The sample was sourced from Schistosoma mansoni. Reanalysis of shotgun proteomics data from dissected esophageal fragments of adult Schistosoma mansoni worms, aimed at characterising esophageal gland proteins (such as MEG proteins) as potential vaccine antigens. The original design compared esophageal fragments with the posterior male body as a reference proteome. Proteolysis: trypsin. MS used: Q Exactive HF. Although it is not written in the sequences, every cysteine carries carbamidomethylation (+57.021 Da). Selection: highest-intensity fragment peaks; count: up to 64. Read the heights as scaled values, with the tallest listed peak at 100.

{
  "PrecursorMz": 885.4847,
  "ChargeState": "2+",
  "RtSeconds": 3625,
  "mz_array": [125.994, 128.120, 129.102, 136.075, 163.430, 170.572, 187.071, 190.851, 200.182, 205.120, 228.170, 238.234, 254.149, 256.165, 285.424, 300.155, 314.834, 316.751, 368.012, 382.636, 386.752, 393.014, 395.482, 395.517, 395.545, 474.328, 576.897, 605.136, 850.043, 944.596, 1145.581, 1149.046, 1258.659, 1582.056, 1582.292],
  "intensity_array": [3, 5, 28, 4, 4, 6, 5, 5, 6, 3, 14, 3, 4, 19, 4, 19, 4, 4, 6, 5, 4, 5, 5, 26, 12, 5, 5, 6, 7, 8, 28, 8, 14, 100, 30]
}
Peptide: EGIIVLGATNQAEVLDK (prob. 90%)
Modifications: none
Formula: C77H132N20O27
Calculated mass: 1768.9571 Da
Cleavages seen: 4 of 16
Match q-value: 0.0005
Neutral mass: 1768.955 Da
Order not fixed by the main ion series: E1-G2, I4-V5, G7-K17
Marked peaks: 1145.581 is y_11 | 1258.659 is y_12 | 187.071 is b_2 | 300.155 is b_3 | 129.102 is y_1-H2O